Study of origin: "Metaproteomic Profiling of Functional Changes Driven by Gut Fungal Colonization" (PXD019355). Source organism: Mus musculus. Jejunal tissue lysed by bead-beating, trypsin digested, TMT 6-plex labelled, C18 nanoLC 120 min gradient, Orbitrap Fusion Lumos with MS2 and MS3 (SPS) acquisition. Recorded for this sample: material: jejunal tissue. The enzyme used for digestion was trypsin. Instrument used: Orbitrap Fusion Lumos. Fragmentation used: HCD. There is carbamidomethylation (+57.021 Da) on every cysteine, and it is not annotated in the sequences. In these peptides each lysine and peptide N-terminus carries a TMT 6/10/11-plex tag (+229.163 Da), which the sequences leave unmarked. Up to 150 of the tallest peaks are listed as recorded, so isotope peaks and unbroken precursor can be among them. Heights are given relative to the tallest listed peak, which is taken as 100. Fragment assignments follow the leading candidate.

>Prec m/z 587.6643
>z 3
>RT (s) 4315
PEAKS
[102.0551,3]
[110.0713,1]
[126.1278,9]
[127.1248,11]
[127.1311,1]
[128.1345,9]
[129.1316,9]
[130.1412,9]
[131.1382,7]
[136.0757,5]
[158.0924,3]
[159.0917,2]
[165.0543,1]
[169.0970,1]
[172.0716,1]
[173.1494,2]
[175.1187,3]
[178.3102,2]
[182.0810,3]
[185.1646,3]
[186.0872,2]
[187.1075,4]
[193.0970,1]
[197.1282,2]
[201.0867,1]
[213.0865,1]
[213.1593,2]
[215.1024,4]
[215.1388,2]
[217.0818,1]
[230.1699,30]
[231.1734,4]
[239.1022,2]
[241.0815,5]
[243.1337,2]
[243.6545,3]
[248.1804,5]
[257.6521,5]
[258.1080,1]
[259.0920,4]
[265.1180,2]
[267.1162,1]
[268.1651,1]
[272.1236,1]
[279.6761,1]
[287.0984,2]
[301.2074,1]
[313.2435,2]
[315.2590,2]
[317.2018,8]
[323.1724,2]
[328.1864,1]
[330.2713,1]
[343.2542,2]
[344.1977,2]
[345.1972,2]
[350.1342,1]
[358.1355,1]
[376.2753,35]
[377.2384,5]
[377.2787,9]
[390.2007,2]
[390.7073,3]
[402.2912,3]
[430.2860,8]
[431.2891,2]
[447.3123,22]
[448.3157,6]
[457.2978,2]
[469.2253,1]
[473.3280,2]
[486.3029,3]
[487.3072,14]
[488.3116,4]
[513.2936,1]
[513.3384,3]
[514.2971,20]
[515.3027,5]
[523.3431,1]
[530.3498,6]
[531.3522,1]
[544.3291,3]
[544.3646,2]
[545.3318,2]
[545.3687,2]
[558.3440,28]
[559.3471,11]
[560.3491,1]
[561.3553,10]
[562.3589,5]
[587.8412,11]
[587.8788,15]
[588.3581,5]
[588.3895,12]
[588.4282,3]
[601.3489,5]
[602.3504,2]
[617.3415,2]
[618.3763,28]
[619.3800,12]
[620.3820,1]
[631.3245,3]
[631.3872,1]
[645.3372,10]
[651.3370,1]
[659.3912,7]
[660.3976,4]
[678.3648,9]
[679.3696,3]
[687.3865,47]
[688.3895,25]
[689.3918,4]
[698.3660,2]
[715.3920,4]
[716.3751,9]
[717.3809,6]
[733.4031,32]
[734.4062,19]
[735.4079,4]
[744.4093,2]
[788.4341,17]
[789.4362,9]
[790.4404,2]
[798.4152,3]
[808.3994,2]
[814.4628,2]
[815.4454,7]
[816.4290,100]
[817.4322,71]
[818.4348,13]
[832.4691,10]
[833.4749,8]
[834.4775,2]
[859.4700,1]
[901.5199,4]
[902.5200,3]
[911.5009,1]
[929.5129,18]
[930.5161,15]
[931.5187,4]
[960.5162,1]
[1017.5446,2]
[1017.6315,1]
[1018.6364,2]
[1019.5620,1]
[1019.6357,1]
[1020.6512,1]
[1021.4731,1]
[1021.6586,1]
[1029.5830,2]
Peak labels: 376.2753 y1 +K, 447.3123 y2 +A, 561.3553 y3 +N, 618.3763 y4 +G, 733.4031 y5 +D, 832.4691 y6 +V, 317.2018 b1 +S, 430.2860 b2 +I, 487.3072 b3 +G, 558.3440 b4 +A, 687.3865 b5 +E, 816.4290 b6 +E, 929.5129 b7 +I, 544.3291 y3-NH3, 601.3489 y4-NH3, 715.3920 y5-H2O, 716.3751 y5-NH3, 814.4628 y6-H2O, 815.4454 y6-NH3, 798.4152 b6-H2O, 911.5009 b7-H2O, 402.2912 a2, 530.3498 a4, 659.3912 a5, 788.4341 a6, 901.5199 a7, 158.0924 int NA-CO, 172.0716 int GN, 185.1646 int IV-CO, 186.0872 int NA, 187.1075 int VD-CO, 201.0867 int AE, 213.1593 int IV, 215.1024 int VD, 215.1388 int EI-CO, 241.0815 int EE-H2O, 243.1337 int EI, 258.1080 int GAE, 259.0920 int EE, 272.1236 int VDG, 287.0984 int DGN, 328.1864 int IVD, 358.1355 int DGNA, 102.0551 Imm-E, 230.1699 whole tag, 126.1278 tag reporter, 127.1248 tag reporter, 127.1311 tag reporter, 128.1345 tag reporter, 129.1316 tag reporter, 130.1412 tag reporter, 131.1382 tag reporter, 231.1734 whole tag 13C, 377.2787 y1 13C, 431.2891 b2 13C, 448.3157 y2 13C, 488.3116 b3 13C, 531.3522 a4 13C, 545.3318 y3-NH3 13C, 559.3471 b4 13C, 560.3491 b4 13C2, 562.3589 y3 13C, 602.3504 y4-NH3 13C, 619.3800 y4 13C, 620.3820 y4 13C2, 660.3976 a5 13C, 688.3895 b5 13C, 689.3918 b5 13C2, 717.3809 y5-NH3 13C, 734.4062 y5 13C, 735.4079 y5 13C2, 789.4362 a6 13C, 790.4404 a6 13C2, 817.4322 b6 13C, 818.4348 b6 13C2, 833.4749 y6 13C, 834.4775 y6 13C2, 902.5200 a7 13C, 930.5161 b7 13C, 931.5187 b7 13C2
Proposed peptide: SIGAEEIVDGNAK - 99%
Modified residues: only the fixed ones
Mass error: -0.6 ppm
Bonds covered: 12 of 12
Protein match: Alpha-actinin-4 (Actn4, P57780)
Position in protein: 129-141
Organism: Mus musculus
Specificity: one end was not made by the enzyme